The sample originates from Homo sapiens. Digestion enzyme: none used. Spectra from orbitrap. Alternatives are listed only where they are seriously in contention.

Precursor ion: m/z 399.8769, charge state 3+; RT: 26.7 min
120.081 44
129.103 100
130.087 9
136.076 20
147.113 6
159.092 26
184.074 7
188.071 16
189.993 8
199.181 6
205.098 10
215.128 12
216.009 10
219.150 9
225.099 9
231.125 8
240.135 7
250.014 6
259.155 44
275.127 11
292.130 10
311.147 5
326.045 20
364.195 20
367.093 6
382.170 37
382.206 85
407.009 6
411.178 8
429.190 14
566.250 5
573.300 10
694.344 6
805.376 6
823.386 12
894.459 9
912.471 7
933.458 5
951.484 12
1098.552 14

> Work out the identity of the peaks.
mz,ion
205.10,y1+
292.13,y2+
429.19,y3+
566.25,y4+
694.34,y5+
823.39,y6+
951.48,y7+
1098.55,y8+
411.18,y3-H2O+
805.38,y6-H2O+
219.15,a2+
120.08,imm F
159.09,imm W

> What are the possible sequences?
VFKEKHHSW
Probability correct: 99%

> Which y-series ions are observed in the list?
y1, y2, y3, y4, y5, y6, y7 and y8.